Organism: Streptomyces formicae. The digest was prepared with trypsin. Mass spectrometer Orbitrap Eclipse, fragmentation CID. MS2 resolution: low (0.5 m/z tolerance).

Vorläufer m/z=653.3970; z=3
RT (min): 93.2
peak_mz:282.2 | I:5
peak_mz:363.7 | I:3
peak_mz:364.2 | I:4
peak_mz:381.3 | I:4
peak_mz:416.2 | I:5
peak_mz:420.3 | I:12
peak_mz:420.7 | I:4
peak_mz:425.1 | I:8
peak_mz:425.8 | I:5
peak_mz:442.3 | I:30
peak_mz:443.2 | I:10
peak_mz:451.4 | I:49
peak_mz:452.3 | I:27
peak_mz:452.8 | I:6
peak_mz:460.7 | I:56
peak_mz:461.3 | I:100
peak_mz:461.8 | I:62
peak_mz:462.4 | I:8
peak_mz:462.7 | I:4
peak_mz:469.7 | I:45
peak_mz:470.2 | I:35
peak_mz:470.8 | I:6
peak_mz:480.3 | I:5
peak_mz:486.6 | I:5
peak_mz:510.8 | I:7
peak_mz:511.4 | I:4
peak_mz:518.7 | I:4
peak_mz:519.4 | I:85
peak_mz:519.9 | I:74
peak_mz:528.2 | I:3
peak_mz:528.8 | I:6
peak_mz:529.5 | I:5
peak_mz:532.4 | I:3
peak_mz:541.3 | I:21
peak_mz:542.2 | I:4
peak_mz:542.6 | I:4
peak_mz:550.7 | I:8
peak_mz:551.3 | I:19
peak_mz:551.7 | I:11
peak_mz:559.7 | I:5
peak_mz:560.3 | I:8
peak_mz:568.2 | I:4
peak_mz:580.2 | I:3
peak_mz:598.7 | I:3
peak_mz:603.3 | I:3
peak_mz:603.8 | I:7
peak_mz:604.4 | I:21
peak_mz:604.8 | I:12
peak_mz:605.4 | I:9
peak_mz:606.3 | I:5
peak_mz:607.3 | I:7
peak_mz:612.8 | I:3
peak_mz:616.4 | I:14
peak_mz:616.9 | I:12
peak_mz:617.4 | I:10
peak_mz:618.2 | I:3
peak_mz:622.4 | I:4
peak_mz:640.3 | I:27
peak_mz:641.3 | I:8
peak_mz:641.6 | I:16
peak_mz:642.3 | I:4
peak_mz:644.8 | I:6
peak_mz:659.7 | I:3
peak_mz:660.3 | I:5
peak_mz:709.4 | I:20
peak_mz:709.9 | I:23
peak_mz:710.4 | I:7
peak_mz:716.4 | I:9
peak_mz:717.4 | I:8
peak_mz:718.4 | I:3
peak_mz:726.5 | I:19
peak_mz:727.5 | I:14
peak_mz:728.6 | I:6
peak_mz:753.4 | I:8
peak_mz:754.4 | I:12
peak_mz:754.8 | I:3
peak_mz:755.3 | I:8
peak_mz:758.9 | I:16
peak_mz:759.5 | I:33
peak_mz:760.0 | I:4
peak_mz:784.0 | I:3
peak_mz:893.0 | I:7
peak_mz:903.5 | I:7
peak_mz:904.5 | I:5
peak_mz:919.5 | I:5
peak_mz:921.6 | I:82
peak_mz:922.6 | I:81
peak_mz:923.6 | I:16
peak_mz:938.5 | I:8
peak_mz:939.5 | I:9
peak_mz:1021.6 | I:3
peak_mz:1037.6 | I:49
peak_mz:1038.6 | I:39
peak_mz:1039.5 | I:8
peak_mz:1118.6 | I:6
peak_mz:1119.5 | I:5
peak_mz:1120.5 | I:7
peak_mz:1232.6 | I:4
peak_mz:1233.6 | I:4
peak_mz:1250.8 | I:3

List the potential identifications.
[TMTpro]-VGAFSTAVPALVVPAVR
Confidence: high

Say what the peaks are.
y_4 = 442.3, y_5 = 541.3, y_6 = 640.3, y_7 = 753.4, y_9 = 921.6, b_3 = 532.4, b_7 = 938.5, b_8 = 1037.6, b_8++ = 519.4, b_10++ = 603.3, b_12++ = 709.9, b_13++ = 758.9, y_6-H2O = 622.4, b_2 or y_9++ = 461.3, y_4 13C = 443.2, y_5 13C = 542.2, y_6 13C = 641.3, b_8 13C = 1038.6

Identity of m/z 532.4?
The signal at m/z 532.4 is annotated b_3: the first 3 residues (VGA), charge 1+.

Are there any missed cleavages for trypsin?
No.

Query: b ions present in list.
b3, b7, b8, b10, b12 and b13.